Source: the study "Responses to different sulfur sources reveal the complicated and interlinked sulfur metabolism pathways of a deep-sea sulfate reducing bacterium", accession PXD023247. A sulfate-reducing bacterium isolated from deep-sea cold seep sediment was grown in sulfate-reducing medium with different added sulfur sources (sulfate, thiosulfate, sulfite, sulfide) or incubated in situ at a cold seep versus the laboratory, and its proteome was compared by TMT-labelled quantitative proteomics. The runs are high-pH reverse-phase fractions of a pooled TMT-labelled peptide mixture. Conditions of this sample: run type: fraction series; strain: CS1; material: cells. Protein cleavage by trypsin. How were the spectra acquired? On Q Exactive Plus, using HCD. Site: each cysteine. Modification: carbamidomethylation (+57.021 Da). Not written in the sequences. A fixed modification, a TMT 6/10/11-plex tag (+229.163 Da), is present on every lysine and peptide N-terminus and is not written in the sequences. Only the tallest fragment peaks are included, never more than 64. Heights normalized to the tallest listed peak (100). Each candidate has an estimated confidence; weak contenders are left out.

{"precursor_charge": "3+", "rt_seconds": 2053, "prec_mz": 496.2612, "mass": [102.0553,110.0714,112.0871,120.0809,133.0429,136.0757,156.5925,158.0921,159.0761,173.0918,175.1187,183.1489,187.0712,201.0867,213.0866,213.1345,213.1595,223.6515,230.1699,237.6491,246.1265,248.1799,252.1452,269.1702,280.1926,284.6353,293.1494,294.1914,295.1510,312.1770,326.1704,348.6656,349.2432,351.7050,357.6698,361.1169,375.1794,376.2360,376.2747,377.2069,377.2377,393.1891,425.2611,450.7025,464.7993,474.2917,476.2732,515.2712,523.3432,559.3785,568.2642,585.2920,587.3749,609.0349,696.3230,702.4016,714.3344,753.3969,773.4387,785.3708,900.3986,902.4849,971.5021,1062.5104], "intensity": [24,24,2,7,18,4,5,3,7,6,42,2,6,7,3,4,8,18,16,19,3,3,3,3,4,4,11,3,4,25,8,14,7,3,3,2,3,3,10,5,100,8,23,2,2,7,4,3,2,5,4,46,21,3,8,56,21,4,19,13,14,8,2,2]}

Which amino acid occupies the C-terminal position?
Arginine, R.

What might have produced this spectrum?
{"FPLDAECLHR": "99%"}

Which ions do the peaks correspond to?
[(102.0553, "imm(E)"), (110.0714, "imm(H)"), (112.0871, "imm(R-17)"), (120.0809, "imm(F)"), (133.0429, "imm(C(cam))"), (156.5925, "y2^2+"), (158.0921, "y1-17"), (159.0761, "int DA-28"), (173.0918, "int AE-28"), (175.1187, "y1"), (187.0712, "int DA"), (201.0867, "int AE"), (213.1345, "y3^2+"), (230.1699, "tag ion"), (284.6353, "y4-17^2+"), (293.1494, "y4^2+"), (295.1510, "y2-17"), (312.1770, "y2"), (326.1704, "int PLD"), (348.6656, "y5-18^2+"), (349.2432, "a1"), (357.6698, "y5^2+"), (361.1169, "int AEC"), (377.2377, "b1"), (393.1891, "y6^2+"), (425.2611, "y3"), (450.7025, "y7^2+"), (474.2917, "b2"), (559.3785, "a3"), (568.2642, "y4-17"), (585.2920, "y4"), (587.3749, "b3"), (696.3230, "y5-18"), (702.4016, "b4"), (714.3344, "y5"), (773.4387, "b5"), (785.3708, "y6"), (900.3986, "y7"), (902.4849, "b6"), (1062.5104, "b7")]

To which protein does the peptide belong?
PD-(D/E)XK nuclease family protein (E8L03_05775, A0ABX6NFE1), residues 500 to 509; the same sequence is also encoded elsewhere (other genes: 1).

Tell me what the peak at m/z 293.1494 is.
The peak at m/z 293.1494 is the ion y4^2+, which here means the last 4 residues (CLHR), charge 2+.